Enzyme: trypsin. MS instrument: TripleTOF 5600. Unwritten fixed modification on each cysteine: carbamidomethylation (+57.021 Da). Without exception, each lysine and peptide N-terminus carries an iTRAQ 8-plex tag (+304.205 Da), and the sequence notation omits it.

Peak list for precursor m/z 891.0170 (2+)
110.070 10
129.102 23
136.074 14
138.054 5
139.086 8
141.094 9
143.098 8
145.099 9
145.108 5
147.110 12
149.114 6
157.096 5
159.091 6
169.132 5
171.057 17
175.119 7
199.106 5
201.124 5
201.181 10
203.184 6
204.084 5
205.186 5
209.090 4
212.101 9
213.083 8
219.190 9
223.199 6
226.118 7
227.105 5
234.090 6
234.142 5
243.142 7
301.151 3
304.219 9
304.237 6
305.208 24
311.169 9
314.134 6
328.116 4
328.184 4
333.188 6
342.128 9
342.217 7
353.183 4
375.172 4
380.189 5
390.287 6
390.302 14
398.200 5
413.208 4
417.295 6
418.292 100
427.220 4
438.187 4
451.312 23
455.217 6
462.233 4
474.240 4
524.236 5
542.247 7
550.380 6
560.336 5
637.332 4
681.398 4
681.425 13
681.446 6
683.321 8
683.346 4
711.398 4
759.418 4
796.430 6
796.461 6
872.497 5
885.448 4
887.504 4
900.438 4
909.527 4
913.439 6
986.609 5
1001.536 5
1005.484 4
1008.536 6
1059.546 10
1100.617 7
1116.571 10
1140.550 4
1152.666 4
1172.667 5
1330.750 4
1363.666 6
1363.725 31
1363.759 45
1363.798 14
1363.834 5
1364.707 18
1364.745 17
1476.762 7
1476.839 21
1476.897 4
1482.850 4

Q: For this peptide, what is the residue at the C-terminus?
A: K, lysine.

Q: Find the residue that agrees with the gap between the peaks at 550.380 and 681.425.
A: It works out to 131.045, which fits methionine (M) (residue mass 131.040).

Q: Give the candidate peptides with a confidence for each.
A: IPDEIIDMVK (confidence 99%)

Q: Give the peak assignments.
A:
mz,ion
451.312,y1
550.380,y2
681.425,y3
796.461,y4
909.527,y5
1363.759,y9
418.292,b1
759.418,b4
872.497,b5
1100.617,b7
390.302,a1
342.128,int PDE
683.321,int PDEIID

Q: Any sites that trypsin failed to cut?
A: None.

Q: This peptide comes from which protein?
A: U6 snRNA-associated Sm-like protein LSm4 (LSM4, A0ABI7YM44), residues 71 to 80.

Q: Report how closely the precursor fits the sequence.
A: Compared with the calculated m/z (891.0206), the error amounts to -4.0 ppm.